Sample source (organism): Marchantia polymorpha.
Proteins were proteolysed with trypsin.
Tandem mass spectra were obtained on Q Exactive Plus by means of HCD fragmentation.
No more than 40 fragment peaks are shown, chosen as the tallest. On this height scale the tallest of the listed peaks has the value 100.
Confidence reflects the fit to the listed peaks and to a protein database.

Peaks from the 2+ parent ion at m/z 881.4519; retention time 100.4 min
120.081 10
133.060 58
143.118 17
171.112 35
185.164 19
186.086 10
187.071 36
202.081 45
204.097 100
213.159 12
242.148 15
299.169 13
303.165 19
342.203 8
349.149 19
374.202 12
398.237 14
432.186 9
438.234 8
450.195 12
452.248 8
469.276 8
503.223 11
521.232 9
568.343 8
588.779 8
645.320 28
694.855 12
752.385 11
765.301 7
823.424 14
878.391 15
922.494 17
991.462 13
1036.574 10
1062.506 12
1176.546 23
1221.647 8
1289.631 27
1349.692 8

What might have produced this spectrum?
1) SNFTAEDLLANLVAVAN, probability 99%

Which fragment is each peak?
Imm-F = 120.081, y(1) = 133.060, internal VA-CO = 143.118, internal VA = 171.112, internal LV-CO = 185.164, y(2)-H2O = 186.086, y(2)-NH3 = 187.071, b(2) = 202.081, y(2) = 204.097, internal LV = 213.159, internal AVA = 242.148, internal LAN = 299.169, y(3) = 303.165, internal DLL = 342.203, b(3) = 349.149, y(4) = 374.202, internal ANLV = 398.237, b(4)-H2O = 432.186, b(4) = 450.195, b(5)-H2O = 503.223, b(5) = 521.232, b(7) = 765.301, b(8) = 878.391, b(9) = 991.462, b(10) = 1062.506, b(11) = 1176.546, b(12) = 1289.631

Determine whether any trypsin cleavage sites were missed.
None.